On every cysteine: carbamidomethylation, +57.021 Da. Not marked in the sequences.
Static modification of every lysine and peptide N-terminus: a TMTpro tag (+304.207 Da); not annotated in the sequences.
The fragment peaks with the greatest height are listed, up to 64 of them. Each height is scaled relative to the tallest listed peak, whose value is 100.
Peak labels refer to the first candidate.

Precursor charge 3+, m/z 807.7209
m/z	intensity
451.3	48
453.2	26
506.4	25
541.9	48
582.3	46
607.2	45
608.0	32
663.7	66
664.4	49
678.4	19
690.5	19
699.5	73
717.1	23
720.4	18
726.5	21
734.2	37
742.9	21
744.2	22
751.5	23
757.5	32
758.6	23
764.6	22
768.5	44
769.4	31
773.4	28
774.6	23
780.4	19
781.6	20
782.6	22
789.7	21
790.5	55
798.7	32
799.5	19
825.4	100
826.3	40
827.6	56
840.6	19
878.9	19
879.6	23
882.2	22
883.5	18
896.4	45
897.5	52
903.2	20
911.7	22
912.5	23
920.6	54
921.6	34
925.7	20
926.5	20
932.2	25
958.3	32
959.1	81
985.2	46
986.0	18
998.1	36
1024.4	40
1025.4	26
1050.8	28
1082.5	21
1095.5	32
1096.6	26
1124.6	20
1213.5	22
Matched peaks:
m/z 453.2: y3+
m/z 582.3: y4+
m/z 768.5: y5+
m/z 825.4: y6+
m/z 896.4: y7+
m/z 1024.4: y8+
m/z 1095.5: y9+
m/z 734.2: y13++
m/z 1082.5: b7+
m/z 1213.5: b8+
m/z 663.7: b9++
m/z 699.5: b10++
m/z 798.7: b12++
m/z 827.6: b13++
m/z 920.6: b14++
m/z 985.2: b15++
m/z 1050.8: b16++
m/z 690.5: b10-H2O++
m/z 911.7: b14-H2O++
m/z 926.5: a5+
m/z 826.3: y6+ isotope
m/z 1025.4: y8+ isotope
m/z 1096.6: y9+ isotope
Candidates:
* FCIDNGAMIAQAGWEMFR, probability 99%
Modifications: only the fixed ones | Precursor error: +0.4 ppm | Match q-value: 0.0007 | Protein match: tRNA N6-adenosine threonylcarbamoyltransferase (OSGEP, Q9NPF4) | Species: Homo sapiens | Neutral mass: 2420.141 Da

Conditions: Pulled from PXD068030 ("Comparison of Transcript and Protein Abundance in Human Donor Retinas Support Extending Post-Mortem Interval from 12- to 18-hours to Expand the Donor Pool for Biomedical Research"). The biological source of the sample is Homo sapiens. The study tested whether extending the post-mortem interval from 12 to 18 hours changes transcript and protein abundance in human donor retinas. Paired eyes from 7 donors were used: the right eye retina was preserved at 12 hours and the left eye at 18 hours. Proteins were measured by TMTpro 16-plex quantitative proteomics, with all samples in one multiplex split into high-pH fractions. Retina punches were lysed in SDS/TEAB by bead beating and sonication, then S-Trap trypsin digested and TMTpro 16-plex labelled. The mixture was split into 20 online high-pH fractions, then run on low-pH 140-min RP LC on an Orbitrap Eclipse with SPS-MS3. Digestion: trypsin. For these measurements the instrument was Orbitrap Eclipse and fragmentation was done by CID. Fragment tolerance: 0.5 m/z.